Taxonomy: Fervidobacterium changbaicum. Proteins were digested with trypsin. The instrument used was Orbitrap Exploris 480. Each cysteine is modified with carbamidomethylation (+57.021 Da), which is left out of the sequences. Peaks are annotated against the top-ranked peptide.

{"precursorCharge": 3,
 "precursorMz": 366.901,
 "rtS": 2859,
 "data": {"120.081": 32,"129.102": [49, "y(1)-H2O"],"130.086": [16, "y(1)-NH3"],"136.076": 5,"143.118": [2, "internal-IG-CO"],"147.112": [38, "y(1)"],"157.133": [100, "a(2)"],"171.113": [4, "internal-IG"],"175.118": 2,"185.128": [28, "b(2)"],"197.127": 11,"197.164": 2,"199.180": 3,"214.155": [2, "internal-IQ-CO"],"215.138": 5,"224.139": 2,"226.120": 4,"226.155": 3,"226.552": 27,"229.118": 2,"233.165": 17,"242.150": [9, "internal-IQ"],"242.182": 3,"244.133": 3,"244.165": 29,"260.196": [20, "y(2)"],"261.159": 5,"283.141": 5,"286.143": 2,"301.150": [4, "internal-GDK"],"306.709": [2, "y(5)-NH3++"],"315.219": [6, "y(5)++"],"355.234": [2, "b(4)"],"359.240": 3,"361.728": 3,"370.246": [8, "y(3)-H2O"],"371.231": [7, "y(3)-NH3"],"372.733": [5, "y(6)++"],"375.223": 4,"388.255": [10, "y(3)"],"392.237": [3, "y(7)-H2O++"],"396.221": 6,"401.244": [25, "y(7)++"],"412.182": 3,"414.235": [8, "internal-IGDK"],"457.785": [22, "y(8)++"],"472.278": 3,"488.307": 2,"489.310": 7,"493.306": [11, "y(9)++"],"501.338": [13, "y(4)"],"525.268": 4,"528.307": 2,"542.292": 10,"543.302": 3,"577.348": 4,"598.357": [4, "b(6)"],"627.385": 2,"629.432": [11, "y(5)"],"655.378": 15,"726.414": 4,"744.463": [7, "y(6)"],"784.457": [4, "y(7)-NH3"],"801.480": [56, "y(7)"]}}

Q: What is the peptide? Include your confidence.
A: LAIGDKIQIK (99%)

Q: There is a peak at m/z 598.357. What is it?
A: The identity of the m/z 598.357 peak is b(6): the first 6 residues (LAIGDK), charge 1+.

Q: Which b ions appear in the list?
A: b2, b4 and b6.

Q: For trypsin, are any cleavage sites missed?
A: Yes: after K6 (1 in all).

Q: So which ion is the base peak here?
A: The m/z 157.133 peak is a(2), meaning the first 2 residues (LA), charge 1+, minus CO.